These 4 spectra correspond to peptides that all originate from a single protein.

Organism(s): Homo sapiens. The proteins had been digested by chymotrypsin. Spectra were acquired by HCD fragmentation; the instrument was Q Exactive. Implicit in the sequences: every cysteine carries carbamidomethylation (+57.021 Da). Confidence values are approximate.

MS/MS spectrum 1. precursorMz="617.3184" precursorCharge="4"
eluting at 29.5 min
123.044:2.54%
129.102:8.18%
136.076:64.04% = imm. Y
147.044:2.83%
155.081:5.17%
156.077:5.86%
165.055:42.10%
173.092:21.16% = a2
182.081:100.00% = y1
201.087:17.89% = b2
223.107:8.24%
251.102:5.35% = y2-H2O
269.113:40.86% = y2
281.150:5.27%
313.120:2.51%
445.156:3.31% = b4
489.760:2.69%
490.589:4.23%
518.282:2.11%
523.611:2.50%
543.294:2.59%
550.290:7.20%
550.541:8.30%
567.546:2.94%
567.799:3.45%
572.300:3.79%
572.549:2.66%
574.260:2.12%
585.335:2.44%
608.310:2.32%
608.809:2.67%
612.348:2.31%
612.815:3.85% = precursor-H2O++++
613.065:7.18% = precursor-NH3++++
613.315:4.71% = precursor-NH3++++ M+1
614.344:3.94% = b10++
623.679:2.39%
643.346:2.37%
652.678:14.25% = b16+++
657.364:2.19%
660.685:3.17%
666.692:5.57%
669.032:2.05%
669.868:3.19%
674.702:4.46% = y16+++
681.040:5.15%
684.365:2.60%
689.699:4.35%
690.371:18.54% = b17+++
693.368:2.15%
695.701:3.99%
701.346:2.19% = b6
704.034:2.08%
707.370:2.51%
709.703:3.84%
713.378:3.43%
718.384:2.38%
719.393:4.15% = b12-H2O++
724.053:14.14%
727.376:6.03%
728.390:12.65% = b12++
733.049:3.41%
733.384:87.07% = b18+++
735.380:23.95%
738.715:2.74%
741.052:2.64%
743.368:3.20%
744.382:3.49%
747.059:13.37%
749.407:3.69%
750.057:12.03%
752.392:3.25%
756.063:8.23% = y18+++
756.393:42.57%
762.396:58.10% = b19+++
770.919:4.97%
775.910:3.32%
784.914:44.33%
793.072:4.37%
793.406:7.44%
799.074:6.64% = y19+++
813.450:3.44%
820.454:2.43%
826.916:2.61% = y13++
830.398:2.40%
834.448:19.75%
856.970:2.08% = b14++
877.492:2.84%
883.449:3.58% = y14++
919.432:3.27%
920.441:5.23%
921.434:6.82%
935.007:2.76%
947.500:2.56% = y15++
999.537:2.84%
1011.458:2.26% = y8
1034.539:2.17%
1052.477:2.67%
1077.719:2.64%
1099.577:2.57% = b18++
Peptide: AEEDKKLKERIDTRNELESY (confidence 99%)

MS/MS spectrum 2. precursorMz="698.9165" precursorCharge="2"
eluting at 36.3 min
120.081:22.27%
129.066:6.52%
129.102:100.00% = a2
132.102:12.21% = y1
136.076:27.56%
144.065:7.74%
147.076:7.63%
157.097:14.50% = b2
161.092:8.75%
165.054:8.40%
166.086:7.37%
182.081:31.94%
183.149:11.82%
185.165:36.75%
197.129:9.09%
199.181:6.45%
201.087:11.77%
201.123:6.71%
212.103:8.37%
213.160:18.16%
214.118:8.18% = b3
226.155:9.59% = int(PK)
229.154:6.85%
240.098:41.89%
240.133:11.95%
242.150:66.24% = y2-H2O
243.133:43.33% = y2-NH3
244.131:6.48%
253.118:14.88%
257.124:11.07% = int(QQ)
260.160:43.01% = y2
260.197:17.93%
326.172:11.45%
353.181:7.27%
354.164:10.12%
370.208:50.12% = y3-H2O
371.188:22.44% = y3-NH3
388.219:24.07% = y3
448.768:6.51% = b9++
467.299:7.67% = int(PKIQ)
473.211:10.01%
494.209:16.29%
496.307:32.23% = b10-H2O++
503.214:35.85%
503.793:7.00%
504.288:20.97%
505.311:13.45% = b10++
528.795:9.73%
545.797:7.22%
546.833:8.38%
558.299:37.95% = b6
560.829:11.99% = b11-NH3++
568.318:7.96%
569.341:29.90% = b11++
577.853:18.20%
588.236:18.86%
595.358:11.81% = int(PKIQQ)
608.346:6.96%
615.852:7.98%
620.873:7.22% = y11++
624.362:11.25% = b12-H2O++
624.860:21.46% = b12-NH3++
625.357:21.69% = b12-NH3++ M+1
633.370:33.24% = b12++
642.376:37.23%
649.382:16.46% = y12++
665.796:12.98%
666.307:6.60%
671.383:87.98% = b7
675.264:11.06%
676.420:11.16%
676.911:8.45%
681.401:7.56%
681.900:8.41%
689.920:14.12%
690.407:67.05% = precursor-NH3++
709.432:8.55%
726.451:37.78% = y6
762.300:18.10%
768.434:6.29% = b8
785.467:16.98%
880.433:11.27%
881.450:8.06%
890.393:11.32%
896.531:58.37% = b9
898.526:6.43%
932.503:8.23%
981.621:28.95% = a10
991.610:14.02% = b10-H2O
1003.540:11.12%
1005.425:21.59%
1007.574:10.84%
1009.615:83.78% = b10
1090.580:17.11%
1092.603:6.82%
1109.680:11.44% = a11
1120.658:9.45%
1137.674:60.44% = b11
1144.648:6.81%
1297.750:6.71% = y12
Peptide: VGGSTRIPKIQQL (confidence 99%)

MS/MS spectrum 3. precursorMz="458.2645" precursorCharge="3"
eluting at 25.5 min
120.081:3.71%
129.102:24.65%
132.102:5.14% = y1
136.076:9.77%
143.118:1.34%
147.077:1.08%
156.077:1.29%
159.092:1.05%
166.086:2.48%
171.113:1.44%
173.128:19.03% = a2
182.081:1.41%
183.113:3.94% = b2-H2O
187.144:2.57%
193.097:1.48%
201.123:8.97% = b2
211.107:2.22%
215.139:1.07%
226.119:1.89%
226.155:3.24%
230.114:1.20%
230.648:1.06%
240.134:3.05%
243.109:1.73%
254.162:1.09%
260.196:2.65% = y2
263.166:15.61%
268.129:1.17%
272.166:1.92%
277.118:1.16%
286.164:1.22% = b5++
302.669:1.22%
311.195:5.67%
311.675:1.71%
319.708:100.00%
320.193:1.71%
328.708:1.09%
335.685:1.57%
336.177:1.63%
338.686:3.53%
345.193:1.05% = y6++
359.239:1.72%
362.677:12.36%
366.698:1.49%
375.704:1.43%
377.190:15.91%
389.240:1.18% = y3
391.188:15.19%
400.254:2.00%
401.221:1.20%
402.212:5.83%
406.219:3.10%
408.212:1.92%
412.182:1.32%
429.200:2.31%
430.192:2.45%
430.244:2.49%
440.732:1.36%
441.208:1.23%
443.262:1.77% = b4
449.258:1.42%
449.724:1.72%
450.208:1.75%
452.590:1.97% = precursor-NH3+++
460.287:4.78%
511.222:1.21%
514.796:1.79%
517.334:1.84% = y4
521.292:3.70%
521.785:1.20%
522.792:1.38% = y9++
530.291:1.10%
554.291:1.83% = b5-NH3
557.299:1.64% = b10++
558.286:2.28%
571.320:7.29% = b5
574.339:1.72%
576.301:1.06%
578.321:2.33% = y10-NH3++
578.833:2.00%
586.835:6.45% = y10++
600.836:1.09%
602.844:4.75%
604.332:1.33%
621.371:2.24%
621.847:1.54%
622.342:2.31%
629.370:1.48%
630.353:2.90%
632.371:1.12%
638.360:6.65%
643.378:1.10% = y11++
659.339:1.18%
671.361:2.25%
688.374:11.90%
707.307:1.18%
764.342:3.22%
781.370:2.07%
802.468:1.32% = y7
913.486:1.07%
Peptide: SLKNQIGDKEKL (confidence 99%)

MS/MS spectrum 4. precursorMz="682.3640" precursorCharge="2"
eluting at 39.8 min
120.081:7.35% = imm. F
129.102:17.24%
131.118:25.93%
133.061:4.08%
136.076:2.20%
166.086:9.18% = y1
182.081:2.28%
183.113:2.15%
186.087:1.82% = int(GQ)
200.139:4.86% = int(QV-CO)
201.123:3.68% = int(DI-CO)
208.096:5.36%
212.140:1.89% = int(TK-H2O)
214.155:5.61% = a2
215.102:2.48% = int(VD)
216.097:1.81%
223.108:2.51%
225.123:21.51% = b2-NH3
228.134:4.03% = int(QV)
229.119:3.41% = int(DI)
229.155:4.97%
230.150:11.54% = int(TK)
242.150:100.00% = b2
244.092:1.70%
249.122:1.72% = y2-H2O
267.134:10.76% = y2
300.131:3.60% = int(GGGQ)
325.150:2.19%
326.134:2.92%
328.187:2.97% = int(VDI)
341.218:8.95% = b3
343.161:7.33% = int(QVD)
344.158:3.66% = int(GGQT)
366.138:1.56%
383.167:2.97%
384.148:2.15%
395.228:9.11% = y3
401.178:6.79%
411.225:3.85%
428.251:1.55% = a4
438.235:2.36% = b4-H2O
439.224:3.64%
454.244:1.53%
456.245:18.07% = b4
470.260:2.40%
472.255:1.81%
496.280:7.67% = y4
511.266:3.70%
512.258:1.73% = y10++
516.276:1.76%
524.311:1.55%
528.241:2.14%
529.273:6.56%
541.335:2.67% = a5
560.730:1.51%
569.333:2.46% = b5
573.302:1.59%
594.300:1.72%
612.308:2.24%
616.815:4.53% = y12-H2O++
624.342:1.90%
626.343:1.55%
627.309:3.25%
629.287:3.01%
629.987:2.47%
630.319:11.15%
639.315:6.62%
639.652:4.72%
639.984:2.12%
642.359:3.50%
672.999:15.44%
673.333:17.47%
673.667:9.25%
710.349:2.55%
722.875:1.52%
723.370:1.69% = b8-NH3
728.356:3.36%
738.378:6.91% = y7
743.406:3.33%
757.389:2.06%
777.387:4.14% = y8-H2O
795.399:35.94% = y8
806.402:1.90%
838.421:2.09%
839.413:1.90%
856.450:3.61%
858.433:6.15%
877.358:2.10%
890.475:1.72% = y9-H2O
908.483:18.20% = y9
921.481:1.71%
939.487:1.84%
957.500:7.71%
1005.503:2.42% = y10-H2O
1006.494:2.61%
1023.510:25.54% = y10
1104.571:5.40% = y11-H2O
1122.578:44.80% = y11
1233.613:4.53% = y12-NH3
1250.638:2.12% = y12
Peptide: IQVDIGGGQTKTF (confidence 99%)

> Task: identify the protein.
Endoplasmic reticulum chaperone BiP (HSPA5, P11021).

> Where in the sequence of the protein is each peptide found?
IQVDIGGGQTKTF (128-140), VGGSTRIPKIQQL (362-374), AEEDKKLKERIDTRNELESY (549-568), SLKNQIGDKEKL (571-582).

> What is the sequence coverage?
58 of 654 residues (9%).